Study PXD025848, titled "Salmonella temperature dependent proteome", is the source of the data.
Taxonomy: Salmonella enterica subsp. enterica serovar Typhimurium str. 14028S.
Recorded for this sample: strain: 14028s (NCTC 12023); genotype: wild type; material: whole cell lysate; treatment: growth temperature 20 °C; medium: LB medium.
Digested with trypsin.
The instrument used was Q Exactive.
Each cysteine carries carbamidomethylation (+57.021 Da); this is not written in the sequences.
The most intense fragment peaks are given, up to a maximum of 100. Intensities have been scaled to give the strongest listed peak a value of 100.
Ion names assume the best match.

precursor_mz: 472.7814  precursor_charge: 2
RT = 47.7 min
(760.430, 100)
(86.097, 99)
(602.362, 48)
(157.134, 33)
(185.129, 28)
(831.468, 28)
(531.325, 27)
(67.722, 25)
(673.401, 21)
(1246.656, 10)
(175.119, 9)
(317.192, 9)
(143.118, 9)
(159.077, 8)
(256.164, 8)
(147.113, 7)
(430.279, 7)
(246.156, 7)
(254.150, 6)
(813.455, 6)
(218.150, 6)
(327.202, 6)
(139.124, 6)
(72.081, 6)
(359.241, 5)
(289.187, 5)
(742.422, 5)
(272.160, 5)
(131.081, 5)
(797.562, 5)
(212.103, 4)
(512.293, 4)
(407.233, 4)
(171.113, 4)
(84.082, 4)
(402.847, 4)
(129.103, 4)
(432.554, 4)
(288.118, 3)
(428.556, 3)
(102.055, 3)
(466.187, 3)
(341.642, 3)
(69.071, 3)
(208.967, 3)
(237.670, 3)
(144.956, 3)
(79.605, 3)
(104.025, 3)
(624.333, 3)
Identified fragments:
175.119: y1
246.156: y2
317.192: y3
430.279: y4
531.325: y5
602.362: y6
673.401: y7
760.430: y8
831.468: y9
185.129: b2
272.160: b3
742.422: y8-18
813.455: y9-18
407.233: y9-18^2
254.150: b3-18
157.134: a2
131.081: int(AS-28)
159.077: int(AS)
256.164: int(LAA)
86.097: imm L/I
Candidate sequences:
- IASAATLAAR | confident, 99%
Calculated mass: 943.5451 Da | Error: +3.3 ppm | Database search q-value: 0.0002 | Observed mass: 943.548 Da | Residues whose order the peaks leave open: none